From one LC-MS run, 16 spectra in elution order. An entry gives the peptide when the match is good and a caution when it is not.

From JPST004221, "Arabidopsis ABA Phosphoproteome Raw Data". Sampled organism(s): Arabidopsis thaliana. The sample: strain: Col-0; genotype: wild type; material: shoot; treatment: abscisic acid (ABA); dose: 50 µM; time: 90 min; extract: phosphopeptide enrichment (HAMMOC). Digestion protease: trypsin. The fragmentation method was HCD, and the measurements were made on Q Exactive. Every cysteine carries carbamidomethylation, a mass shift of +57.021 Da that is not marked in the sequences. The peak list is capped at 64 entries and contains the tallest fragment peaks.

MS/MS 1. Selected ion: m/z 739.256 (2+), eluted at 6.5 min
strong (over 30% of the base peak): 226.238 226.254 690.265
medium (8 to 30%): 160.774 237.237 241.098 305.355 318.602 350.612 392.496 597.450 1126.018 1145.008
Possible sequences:
1. Y(+79.97)MEHFGY(+79.97)NTR (0.15)
2. Y(+79.97)MEHFGYNT(+79.97)R (0.10)
The site of the modification is ambiguous.
Fragment matches, taking the likeliest candidate:
690.27  y5

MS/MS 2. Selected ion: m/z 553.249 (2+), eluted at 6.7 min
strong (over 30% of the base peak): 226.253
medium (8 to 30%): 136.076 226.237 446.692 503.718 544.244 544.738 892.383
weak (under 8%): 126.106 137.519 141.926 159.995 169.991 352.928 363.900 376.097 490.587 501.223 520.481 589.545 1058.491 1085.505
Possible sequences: no peptide assigned

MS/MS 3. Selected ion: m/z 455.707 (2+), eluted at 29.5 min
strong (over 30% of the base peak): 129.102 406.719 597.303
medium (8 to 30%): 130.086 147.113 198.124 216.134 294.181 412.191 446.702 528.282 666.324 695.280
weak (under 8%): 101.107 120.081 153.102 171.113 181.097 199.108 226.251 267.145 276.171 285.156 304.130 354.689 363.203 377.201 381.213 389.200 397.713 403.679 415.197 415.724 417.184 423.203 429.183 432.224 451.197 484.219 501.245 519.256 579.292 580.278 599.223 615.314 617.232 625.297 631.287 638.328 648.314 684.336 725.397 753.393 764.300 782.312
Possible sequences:
1. SKS(+79.97)FSFK (0.98)
Fragment matches:
147.11  y1
294.18  y2
381.21  y3
528.28  y4
695.28  y5
412.19  y6++
216.13  b2
617.23  b5
764.30  b6
129.10  y1-H2O
130.09  y1-NH3
276.17  y2-H2O
363.20  y3-H2O
597.30  y5-H3PO4
725.40  y6-H3PO4
403.68  y6-NH3++
198.12  b2-H2O
199.11  b2-NH3
285.16  b3-H3PO4
432.22  b4-H3PO4
519.26  b5-H3PO4
599.22  b5-H2O
666.32  b6-H3PO4
406.72  precursor-H3PO4++
446.70  precursor-H2O++
101.11  immonium K
120.08  immonium F

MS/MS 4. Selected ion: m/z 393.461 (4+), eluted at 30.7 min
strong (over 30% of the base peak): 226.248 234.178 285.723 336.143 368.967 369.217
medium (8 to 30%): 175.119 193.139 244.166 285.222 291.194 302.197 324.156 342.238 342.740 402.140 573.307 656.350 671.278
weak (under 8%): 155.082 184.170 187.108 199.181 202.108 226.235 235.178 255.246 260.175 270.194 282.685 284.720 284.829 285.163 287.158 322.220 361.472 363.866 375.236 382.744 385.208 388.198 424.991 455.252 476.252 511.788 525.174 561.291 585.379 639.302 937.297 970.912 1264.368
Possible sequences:
1. RLPS(+79.97)KGPVSGHLSR (0.55)
Fragment matches:
175.12  y1
375.24  y3
285.16  y5++
656.35  y6
284.83  y8+++
455.25  y9++
270.19  b2
282.69  b5-H3PO4++
368.97  precursor-H3PO4++++
369.22  precursor-H3PO4++++ isotope

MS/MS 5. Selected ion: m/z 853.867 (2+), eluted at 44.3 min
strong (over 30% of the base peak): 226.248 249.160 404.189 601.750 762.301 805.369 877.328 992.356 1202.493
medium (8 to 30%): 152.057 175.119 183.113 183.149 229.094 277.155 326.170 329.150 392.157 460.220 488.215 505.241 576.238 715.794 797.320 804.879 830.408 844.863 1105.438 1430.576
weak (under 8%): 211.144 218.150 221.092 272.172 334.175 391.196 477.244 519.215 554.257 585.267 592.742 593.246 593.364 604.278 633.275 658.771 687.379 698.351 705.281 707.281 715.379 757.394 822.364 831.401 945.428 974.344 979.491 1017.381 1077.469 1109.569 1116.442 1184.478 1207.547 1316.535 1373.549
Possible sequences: unassigned

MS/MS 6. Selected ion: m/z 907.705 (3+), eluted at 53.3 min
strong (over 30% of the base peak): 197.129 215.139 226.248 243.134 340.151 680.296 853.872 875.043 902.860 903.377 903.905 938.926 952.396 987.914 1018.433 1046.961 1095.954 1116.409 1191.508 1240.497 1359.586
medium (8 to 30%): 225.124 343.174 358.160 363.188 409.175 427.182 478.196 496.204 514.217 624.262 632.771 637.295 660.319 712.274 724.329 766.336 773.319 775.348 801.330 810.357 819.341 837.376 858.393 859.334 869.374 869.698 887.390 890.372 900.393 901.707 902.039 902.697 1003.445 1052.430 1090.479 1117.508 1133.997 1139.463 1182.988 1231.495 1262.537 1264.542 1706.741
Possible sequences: unidentified

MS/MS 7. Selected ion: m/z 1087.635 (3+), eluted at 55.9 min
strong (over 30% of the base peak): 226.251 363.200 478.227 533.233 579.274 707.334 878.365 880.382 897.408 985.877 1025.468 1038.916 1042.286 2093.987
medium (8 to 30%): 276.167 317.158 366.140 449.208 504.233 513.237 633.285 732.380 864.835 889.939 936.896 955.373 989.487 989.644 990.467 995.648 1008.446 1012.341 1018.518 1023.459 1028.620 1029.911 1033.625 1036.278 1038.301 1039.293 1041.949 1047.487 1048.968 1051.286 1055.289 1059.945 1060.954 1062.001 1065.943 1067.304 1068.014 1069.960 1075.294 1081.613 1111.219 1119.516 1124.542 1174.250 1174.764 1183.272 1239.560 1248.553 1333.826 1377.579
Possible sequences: unidentified

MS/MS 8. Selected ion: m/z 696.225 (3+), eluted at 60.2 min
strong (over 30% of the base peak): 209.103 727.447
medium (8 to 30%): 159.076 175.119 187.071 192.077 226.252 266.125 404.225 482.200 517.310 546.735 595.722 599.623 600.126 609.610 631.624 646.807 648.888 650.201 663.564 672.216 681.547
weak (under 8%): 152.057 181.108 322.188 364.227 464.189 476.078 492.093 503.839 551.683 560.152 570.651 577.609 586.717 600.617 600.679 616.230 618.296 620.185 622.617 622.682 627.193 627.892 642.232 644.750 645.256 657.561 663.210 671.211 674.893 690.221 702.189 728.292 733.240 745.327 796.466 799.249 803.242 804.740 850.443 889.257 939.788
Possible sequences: no peptide assigned

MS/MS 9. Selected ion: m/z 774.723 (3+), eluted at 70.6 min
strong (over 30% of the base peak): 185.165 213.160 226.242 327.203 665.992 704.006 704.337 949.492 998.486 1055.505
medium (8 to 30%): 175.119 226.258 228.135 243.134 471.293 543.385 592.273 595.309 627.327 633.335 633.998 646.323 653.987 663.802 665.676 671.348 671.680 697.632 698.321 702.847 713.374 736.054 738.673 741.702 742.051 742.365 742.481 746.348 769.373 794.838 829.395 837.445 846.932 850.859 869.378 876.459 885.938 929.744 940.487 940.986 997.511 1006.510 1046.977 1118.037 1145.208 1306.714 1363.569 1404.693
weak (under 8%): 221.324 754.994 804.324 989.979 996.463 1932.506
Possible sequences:
1. VLNPEIDHPSSSS(+79.97)HQAGLLIK (0.35)
2. VLNPEIDHPSSS(+79.97)SHQAGLLIK (0.30)
3. VLNPEIDHPSS(+79.97)SSHQAGLLIK (0.15)
4. VLNPEIDHPS(+79.97)SSSHQAGLLIK (0.10)
The site of the modification is ambiguous.
Fragment matches, taking the likeliest candidate:
543.39  y5
742.48  y7
1404.69  y13
702.85  y13++
998.49  y18++
665.99  y18+++
1055.51  y19++
704.01  y19+++
741.70  y20+++
213.16  b2
327.20  b3
1306.71  y13-H3PO4
949.49  y18-H3PO4++
989.98  y18-NH3++
1006.51  y19-H3PO4++
1046.98  y19-NH3++
997.51  b9-H2O
185.17  a2
742.05  precursor-H3PO4+++
592.27  internal PEIDH
704.34  y19+++ isotope

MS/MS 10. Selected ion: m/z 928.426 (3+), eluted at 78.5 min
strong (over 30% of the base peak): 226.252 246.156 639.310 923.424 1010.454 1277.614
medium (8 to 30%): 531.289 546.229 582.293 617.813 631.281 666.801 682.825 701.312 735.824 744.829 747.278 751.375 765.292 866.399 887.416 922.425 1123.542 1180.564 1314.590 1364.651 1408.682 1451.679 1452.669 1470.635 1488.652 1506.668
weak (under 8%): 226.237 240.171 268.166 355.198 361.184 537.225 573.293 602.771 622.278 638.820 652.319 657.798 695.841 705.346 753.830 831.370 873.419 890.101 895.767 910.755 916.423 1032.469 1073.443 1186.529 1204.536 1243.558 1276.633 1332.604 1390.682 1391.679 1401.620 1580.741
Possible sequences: unidentified

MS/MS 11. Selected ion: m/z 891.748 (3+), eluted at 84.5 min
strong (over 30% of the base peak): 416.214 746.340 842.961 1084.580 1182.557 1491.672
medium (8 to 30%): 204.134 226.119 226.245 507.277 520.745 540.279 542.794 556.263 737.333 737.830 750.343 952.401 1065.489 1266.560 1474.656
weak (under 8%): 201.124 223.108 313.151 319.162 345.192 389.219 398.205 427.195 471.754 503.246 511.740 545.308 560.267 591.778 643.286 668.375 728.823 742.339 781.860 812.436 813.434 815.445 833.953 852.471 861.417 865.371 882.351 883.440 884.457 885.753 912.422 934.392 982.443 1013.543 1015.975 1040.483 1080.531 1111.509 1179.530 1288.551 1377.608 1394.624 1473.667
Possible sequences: no confident match

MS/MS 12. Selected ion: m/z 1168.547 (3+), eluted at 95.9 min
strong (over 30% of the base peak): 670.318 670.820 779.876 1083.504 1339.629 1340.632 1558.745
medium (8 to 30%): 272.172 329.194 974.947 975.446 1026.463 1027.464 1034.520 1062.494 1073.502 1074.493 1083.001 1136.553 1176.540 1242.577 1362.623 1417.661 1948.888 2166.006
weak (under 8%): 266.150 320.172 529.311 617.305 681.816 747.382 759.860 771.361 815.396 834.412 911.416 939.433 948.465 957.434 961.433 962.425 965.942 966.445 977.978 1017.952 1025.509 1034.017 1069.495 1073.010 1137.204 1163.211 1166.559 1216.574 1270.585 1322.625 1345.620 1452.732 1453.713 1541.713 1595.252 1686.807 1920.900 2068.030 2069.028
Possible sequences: no reliable match

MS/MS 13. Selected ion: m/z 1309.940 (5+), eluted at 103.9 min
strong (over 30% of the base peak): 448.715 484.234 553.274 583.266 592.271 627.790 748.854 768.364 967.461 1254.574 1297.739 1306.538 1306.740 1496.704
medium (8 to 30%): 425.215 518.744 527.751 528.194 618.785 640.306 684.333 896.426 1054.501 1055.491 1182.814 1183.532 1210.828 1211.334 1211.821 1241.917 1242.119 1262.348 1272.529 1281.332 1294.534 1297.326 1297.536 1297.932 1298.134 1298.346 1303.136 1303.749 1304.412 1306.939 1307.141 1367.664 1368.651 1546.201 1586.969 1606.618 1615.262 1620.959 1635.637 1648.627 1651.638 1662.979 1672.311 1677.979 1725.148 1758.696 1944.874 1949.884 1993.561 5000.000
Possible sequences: not identified

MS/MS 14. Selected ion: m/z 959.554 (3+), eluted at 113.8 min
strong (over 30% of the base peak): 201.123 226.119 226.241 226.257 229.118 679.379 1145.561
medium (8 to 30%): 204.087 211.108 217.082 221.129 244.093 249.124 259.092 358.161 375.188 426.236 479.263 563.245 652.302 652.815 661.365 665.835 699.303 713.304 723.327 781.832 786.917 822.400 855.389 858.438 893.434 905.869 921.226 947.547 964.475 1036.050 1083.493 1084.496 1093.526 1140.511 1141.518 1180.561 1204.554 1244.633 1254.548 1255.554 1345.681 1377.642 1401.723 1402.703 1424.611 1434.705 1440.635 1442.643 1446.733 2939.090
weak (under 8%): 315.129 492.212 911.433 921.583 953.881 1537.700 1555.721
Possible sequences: unknown

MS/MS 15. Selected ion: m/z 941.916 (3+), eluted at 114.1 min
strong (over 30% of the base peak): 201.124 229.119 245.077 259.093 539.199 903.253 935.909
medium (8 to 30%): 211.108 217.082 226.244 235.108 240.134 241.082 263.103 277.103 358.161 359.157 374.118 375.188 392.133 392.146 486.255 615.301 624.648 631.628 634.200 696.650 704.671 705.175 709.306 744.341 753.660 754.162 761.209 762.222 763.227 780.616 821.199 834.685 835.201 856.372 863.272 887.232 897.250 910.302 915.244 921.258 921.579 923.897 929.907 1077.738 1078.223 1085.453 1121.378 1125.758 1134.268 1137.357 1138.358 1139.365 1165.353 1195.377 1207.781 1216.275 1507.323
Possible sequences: no reliable match

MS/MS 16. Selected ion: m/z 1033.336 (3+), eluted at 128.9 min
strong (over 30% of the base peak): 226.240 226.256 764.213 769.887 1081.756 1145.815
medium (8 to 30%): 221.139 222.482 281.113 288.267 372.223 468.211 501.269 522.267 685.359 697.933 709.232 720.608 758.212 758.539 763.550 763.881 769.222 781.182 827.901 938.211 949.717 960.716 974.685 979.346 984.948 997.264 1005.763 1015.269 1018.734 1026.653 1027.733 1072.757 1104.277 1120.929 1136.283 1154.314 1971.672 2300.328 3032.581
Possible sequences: no reliable match